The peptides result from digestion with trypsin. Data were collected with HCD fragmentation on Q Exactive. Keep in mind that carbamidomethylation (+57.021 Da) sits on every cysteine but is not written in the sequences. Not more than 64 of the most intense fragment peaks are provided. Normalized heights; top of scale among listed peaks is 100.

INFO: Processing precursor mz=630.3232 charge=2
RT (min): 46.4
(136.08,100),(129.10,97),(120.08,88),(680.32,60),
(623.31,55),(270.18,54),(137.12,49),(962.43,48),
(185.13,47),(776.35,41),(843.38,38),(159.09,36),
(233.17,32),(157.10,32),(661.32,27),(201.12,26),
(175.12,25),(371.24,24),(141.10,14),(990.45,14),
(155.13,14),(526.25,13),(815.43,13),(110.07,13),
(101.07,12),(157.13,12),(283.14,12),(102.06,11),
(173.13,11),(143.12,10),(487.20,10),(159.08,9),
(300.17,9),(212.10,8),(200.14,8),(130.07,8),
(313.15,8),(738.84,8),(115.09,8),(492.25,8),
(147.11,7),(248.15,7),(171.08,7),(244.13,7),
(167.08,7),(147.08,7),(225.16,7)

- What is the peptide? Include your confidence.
  GVLFYGPPGCGK[Label:13C(6)15N(2)]
ID confidence: 99%

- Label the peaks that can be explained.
  120.08 = immonium F, 129.10 = a2, 136.08 = immonium Y, 137.12 = y1-H2O, 155.13 = y1, 157.10 = b2, 270.18 = b3, 526.25 = y5, 623.31 = y6, 680.32 = y7

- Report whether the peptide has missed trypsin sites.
  Missed sites: 0.